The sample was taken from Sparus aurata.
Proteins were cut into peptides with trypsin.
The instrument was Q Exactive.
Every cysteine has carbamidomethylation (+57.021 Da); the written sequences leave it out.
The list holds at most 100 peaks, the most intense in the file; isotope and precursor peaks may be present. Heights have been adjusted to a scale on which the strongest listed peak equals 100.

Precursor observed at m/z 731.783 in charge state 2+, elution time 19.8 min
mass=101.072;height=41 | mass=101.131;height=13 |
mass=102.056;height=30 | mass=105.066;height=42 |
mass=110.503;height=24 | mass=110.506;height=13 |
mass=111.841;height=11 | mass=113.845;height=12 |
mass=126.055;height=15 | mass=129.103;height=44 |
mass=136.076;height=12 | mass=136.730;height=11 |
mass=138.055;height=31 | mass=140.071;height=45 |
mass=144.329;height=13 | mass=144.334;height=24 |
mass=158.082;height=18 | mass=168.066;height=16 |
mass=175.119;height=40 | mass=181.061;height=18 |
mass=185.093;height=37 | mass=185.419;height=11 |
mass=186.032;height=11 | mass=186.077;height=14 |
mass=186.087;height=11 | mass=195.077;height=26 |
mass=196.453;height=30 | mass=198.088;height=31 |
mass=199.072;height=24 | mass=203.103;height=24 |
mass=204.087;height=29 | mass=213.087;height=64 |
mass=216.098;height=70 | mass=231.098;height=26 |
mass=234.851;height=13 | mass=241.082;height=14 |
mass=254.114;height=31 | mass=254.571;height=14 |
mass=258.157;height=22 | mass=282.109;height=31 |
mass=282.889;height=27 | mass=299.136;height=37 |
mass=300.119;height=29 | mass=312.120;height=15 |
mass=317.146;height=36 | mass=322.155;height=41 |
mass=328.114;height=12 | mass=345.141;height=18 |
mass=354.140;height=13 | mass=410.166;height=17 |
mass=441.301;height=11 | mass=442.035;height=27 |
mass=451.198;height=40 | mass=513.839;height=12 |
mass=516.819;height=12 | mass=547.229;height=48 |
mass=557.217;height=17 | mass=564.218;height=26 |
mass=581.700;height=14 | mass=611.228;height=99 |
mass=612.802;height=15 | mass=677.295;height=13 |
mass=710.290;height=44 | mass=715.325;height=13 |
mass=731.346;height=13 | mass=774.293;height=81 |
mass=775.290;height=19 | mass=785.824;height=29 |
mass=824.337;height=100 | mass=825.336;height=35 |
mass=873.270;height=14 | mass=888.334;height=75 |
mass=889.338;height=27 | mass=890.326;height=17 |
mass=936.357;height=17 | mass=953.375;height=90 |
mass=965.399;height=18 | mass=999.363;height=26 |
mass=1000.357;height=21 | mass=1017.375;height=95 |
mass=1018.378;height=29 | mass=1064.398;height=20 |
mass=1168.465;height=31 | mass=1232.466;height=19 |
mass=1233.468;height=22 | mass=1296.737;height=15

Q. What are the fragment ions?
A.
imm Q 101.072
a1 102.056
imm Y 136.076
y1 175.119
a2 203.103
b2-H2O 213.087
b2 231.098
y2-CH4SO 258.157
internal TSQ-H2O 299.136
b3-H2O 300.119
internal TSQ 317.146
y2 322.155
internal SQE 345.141
y3 451.198
y4-CH4SO 547.229
b5-H2O 557.217
y8-H2O++ 564.218
y4 611.228
y5-CH4SO 710.290
y5 774.293
y5 iso1 775.290
y6-CH4SO 824.337
y6-CH4SO iso1 825.336
y6 888.334
y6 iso1 889.338
y7-CH4SO 953.375
y7-H2O 999.363
y7 1017.375
y7 iso1 1018.378
y9-CH4SO 1168.465
y9 1232.466
y9 iso1 1233.468

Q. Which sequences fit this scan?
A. ETSQENYCEM(ox)R (99%)